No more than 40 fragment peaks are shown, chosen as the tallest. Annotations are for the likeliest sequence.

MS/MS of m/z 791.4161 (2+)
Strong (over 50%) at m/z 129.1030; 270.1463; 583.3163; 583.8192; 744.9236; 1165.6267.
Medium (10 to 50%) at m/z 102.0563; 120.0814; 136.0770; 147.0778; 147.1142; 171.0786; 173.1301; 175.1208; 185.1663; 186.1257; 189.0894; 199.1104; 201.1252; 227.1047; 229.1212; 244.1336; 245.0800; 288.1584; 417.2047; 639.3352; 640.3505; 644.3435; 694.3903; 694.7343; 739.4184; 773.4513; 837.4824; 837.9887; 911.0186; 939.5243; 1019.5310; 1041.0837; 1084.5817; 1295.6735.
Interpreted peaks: {"y(1) +K": 147.11, "y(5)": 640.35, "y(6) +V": 739.42, "y(8) +SL": 939.52, "y(10) +PE": 1165.63, "y(10)++": 583.32, "b(2) +ST": 189.09, "b(3) +V": 288.16, "b(4) +E": 417.20, "y(1)-H2O": 129.10, "y(11)-NH3++": 639.34, "b(2)-H2O": 171.08, "b(3)-H2O": 270.15, "E immonium": 102.06, "y(10)++ isotope": 583.82}
Sequences that fit:
#1 STVEPESLVHDLQK (confidence 0.99)
PTMs: none | Formula: C68H112N18O25 | Mass error: +8.2 ppm | Bonds covered: 7 of 13 | Protein: Acetoin utilization protein AcuB (SAMN02745219_02864, A0A1M6KF41) | Measured neutral mass: 1580.818 Da

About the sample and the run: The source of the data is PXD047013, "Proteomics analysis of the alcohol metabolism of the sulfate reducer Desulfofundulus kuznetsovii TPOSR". Sample: Desulfofundulus sp. TPOSR. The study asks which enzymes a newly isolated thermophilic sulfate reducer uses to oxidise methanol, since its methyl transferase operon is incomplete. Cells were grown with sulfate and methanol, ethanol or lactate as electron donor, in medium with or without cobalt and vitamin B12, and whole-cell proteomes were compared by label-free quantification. Experimental condition: strain: TPOSR (DSM 110707); genome: GCF_011393055.1; material: cells; time: mid-exponential phase. Proteolysis: trypsin. Instrument: Orbitrap Exploris 480; fragmentation: HCD.